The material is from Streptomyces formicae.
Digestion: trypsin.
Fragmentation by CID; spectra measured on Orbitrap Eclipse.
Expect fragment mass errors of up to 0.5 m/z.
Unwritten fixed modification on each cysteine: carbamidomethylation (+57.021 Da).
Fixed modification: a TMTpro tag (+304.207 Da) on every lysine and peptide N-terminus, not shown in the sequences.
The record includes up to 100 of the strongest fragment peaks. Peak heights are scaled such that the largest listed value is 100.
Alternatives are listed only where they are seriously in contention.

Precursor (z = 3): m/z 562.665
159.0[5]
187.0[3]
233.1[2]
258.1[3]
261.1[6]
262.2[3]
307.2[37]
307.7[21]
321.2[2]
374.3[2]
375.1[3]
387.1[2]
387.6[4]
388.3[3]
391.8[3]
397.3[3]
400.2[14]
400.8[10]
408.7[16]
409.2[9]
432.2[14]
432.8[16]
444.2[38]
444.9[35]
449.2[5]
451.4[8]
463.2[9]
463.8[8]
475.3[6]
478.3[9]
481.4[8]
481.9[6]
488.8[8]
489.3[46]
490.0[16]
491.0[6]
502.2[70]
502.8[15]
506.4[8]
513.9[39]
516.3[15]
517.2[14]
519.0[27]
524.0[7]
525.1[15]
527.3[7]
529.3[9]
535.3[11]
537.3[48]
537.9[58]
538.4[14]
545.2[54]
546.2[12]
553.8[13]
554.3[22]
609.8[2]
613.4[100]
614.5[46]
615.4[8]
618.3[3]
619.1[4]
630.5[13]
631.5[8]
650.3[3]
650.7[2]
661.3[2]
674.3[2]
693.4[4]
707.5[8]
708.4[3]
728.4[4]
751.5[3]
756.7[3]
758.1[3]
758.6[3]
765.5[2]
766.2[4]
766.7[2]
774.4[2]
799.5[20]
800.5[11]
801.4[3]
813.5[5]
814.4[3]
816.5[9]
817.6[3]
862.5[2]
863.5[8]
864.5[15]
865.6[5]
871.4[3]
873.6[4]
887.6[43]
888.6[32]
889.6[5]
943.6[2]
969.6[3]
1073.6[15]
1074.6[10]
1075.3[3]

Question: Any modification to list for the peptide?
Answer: No, none to report.

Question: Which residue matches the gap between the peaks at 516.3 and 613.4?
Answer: Gap of 97.1 observed, consistent with residue mass 97.1 for proline (P).

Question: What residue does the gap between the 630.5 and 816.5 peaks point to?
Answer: The gap comes to 186.0. The residue that fits is tryptophan (W), residue mass 186.1.

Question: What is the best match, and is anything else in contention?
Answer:
1) VLIWAWPGGGGIR, firm, 99%

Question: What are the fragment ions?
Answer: y7 = 613.4; b6^2 = 537.3; a2 = 489.3; b5 = 887.6; y7^2 = 307.2; y8 = 799.5; b6 = 1073.6; y6 = 516.3; y8^2 = 400.2; b3 = 630.5; y8 iso1 = 800.5; b6 iso1 = 1074.6; y10^2 = 529.3; b4 = 816.5; b4 iso1 = 817.6

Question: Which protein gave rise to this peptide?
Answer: Isopenicillin N-epimerase (KY5_0714, A0A291Q2A3), residues 375 to 387.

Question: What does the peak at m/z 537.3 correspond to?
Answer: The m/z 537.3 peak is b6^2, meaning the first 6 residues (VLIWAW), charge 2+.

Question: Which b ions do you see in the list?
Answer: b3, b4, b5 and b6.